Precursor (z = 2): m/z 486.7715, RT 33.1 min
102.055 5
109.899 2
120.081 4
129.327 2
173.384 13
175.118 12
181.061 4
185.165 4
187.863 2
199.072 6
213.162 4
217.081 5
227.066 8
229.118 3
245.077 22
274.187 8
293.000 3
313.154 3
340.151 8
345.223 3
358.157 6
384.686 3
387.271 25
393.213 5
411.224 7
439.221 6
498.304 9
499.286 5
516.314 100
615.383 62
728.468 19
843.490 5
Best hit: EDLVELVR
Match confidence: very strong
Calculated mass: 971.5288 Da; Mass error: -0.3 ppm; Share of listed intensity explained: 84%; Backbone bonds with an ion: 7 of 7; Precursor neutral mass: 971.528 Da; Stretches of unproven order: none
Ions assigned: 102.055 (a(1)); 175.118 (y(1)); 185.165 (int. LV-28); 213.162 (int. LV); 217.081 (a(2)); 227.066 (b(2)-18); 229.118 (int. DL); 245.077 (b(2)); 274.187 (y(2)); 340.151 (b(3)-18); 358.157 (b(3)); 387.271 (y(3)); 439.221 (b(4)-18); 498.304 (y(4)-18); 499.286 (y(4)-17); 516.314 (y(4)); 615.383 (y(5)); 728.468 (y(6)); 843.490 (y(7))

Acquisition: Origin (species): Ferrimicrobium acidiphilum DSM 19497. Conditions of this sample: strain: DSM 19497; material: cells. Proteolysis was carried out with trypsin. Which instrument and fragmentation? Orbitrap Fusion and HCD.